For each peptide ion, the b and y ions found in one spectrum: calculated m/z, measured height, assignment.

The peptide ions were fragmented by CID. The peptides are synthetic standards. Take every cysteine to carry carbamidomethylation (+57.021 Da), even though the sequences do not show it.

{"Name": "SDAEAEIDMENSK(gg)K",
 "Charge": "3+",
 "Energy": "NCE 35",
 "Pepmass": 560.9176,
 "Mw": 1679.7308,
 "ions": [[203.066, 13, "b2"], [274.103, 5, "b3"], [389.251, 2, "y2"], [403.146, 5, "b4"], [425.708, 5, "y6++"], [474.183, 6, "b5"], [476.283, 5, "y3"], [483.221, 7, "y7++"], [539.763, 15, "y8++"], [590.326, 7, "y4"], [603.226, 8, "b6"], [604.285, 12, "y9++"], [639.803, 48, "y10++"], [704.325, 26, "y11++"], [716.310, 4, "b7"], [719.368, 6, "y5"], [739.843, 100, "y12++"], [767.820, 1, "b13++"], [797.357, 9, "y13++"], [831.337, 3, "b8"], [850.409, 2, "y6"], [965.436, 3, "y7"]]}

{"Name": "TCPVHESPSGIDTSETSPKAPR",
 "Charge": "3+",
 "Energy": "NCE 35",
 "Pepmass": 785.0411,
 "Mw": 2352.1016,
 "ions": [[262.086, 10, "b2"], [272.172, 7, "y2"], [284.682, 2, "y5++"], [328.198, 2, "y6++"], [343.209, 7, "y3"], [378.722, 5, "y7++"], [443.243, 5, "y8++"], [458.207, 7, "b4"], [471.304, 5, "y4"], [486.759, 7, "y9++"], [526.727, 2, "b10++"], [537.283, 17, "y10++"], [568.357, 34, "y5"], [595.266, 20, "b5"], [651.338, 2, "y12++"], [655.389, 20, "y6"], [679.849, 7, "y13++"], [691.306, 2, "b13++"], [723.365, 10, "y14++"], [724.308, 24, "b6"], [756.436, 27, "y7"], [771.892, 51, "y15++"], [811.340, 15, "b7"], [815.408, 73, "y16++"], [849.867, 2, "b16++"], [879.929, 56, "y17++"], [885.479, 17, "y8"], [948.458, 95, "y18++"], [972.511, 12, "y9"], [997.993, 10, "y19++"], [1041.476, 7, "b20++"], [1046.519, 100, "y20++"], [1052.447, 5, "b10"], [1073.559, 12, "y10"], [1165.531, 7, "b11"], [1188.585, 12, "y11"], [1280.558, 7, "b12"], [1381.605, 2, "b13"]]}

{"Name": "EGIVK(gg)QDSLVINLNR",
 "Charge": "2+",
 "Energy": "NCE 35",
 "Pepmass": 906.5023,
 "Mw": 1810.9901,
 "ions": [[289.162, 8, "y2"], [300.155, 3, "b3"], [399.224, 3, "b4"], [402.246, 14, "y3"], [442.727, 1, "b7++"], [486.243, 4, "b8++"], [516.289, 87, "y4"], [522.296, 2, "y9++"], [542.785, 3, "b9++"], [586.325, 5, "y10++"], [592.320, 2, "b10++"], [629.373, 100, "y5"], [641.362, 19, "b5"], [707.394, 47, "y11++"], [728.441, 54, "y6"], [756.928, 39, "y12++"], [762.425, 5, "b13++"], [769.420, 12, "b6"], [813.470, 9, "y13++"], [819.446, 5, "b14++"], [841.525, 30, "y7"], [884.447, 49, "b7"], [928.557, 40, "y8"], [971.479, 3, "b8"], [1043.584, 46, "y9"], [1084.563, 15, "b9"], [1171.643, 62, "y10"], [1183.632, 23, "b10"], [1296.716, 35, "b11"], [1410.759, 7, "b12"], [1413.781, 24, "y11"], [1512.849, 1, "y12"], [1523.843, 7, "b13"], [1637.886, 6, "b14"]]}